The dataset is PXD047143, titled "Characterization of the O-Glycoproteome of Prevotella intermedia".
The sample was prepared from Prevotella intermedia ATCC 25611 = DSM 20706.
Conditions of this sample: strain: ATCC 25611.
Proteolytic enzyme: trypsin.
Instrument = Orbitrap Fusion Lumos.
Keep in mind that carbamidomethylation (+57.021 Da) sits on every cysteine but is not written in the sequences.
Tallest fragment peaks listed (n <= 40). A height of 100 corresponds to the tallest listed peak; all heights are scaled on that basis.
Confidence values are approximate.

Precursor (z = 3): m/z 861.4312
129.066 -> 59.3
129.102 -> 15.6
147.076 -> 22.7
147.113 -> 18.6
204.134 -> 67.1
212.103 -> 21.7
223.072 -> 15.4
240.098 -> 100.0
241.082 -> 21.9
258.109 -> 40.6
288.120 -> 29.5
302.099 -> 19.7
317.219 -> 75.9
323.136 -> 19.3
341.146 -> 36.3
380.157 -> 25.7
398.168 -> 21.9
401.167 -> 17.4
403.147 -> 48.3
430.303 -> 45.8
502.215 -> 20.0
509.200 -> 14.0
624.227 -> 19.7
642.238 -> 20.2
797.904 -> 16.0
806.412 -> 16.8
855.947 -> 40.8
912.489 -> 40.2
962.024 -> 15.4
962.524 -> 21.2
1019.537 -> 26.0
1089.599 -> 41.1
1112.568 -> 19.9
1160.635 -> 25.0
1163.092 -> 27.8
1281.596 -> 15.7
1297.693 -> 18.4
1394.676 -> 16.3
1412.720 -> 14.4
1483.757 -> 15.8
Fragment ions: b_2-H2O at 240.10, y_3 at 317.22, y_2 at 204.13, int AG at 129.07, int TGED at 403.15, y_4 at 430.30, y_10 at 1089.60, y_16^2 at 855.95, b_2 at 258.11, y_17^2 at 912.49, b_3-H2O at 341.15, int TGE at 288.12, y_22^2 at 1163.09, y_19^2 at 1019.54, y_11 at 1160.64, b_4-H2O at 398.17, b_2-NH3 at 241.08, y_18^2+i at 962.52, b_6-H2O at 642.24, y_21^2 at 1112.57, int GED at 302.10, y_1 at 147.11, y_12 at 1297.69, int GEDV at 401.17, y_15^2 at 806.41, y_15-NH3^2 at 797.90, y_14 at 1483.76, y_1-H2O at 129.10, y_18^2 at 962.02, y_13 at 1412.72
Sequence: EQTGEDVIVQADHAGLECSIILGK
Match confidence: almost certain, 99%
Formula: C109H180N30O40S
Share of listed intensity explained: 84%
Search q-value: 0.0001
Measured neutral mass: 2581.272 Da